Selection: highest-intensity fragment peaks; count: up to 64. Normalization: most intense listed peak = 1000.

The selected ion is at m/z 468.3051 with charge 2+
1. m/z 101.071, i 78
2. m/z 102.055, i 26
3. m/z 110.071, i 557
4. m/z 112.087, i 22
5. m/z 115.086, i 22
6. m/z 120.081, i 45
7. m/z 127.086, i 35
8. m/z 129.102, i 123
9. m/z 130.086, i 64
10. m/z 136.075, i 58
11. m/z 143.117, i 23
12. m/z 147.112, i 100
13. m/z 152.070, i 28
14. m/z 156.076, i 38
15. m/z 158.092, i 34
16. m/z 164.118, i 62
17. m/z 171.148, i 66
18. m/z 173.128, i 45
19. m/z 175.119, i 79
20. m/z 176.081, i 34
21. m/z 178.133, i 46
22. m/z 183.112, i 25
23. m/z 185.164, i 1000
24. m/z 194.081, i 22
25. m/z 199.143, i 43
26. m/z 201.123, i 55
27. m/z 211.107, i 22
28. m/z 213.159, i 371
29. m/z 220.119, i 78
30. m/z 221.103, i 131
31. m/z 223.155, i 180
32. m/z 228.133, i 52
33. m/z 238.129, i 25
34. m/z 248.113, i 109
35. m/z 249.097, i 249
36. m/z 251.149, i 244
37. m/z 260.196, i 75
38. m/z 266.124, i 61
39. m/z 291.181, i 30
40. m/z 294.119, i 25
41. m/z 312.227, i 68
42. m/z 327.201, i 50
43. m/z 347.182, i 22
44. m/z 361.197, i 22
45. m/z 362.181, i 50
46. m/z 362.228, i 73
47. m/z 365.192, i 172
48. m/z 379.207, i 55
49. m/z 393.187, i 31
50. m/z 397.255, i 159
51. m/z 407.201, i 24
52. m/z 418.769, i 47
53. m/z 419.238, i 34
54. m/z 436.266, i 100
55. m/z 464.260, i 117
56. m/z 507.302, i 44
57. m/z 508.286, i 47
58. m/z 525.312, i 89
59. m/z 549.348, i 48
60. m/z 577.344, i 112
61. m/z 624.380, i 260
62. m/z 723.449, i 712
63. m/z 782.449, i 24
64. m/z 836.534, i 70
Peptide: VIVVQHLK (99%)
PTMs: none
Elemental formula: C44H78N12O10
Calculated mass: 934.5964 Da
Share of listed intensity explained: 73%
Backbone bonds with an ion: 7 of 7
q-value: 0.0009
Protein: Acetyl-coenzyme A synthetase (Bma-acs-19, A0A1P6BVP6)
Residues: 239-246
Observed mass: 934.596 Da
Fragment ions: 101.071 imm(Q); 110.071 imm(H); 129.102 y1-H2O; 130.086 y1-NH3; 147.112 y1; 171.148 VV-CO internal; 185.164 a2; 199.143 VV internal; 213.159 b2; 223.155 HL-CO internal; 228.133 VQ internal; 238.129 QH-CO internal; 251.149 HL internal; 260.196 y2; 266.124 QH internal; 312.227 b3; 327.201 VVQ internal; 362.228 y6^2; 365.192 VQH internal; 379.207 QHL internal; 397.255 y3; 418.769 y7^2; 464.260 VVQH internal; 507.302 y4-H2O; 508.286 y4-NH3; 525.312 y4; 624.380 y5; 723.449 y6; 836.534 y7

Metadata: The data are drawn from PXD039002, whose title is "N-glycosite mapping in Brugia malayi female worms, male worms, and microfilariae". In terms of species, the sample is from Brugia malayi. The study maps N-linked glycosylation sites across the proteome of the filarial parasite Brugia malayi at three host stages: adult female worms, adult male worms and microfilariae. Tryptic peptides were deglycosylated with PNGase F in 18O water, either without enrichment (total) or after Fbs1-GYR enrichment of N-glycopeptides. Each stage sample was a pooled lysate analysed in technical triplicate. Experimental condition: material: microfilariae; time: microfilariae; treatment: PNGase F deglycosylation in 18O water; extract: total tryptic peptides (no enrichment). Proteolysis was carried out with trypsin. Tandem mass spectra were obtained on Q Exactive by means of HCD fragmentation.